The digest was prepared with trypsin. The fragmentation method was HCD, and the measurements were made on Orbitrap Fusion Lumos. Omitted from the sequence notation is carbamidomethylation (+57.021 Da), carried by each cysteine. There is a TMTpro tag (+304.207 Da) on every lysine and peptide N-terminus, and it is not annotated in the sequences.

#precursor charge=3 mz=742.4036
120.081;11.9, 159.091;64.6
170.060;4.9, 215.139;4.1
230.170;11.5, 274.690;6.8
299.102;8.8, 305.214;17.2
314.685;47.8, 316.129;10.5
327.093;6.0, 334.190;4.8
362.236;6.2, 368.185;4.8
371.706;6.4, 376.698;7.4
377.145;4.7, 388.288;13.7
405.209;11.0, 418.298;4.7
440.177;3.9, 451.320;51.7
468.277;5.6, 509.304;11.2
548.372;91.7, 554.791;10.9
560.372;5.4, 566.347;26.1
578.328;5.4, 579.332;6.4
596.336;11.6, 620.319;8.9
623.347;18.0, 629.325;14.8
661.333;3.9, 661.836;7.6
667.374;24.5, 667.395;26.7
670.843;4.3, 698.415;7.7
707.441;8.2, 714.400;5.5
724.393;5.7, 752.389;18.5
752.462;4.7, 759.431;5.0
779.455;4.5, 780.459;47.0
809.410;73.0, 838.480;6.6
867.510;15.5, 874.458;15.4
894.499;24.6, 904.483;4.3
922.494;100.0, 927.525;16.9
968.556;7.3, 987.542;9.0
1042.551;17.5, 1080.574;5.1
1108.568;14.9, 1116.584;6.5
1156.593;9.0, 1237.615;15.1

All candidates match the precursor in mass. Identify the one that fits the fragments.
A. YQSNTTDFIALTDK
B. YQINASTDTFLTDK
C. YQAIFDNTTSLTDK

It's C: YQAIFDNTTSLTDK. Counting the matched b and y ions gives 5 for A, 6 for B and 12 for C.

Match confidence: near certain
Matched peaks:
120.081  imm. F
305.214  cleaved tag
377.145  internal FDN
451.320  y1
468.277  b1
566.347  y2
578.328  b2-H2O
596.336  b2
667.374  b3
667.395  y3
752.462  a4
780.459  b4
867.510  y5
927.525  b5
968.556  y6
1042.551  b6
1156.593  b7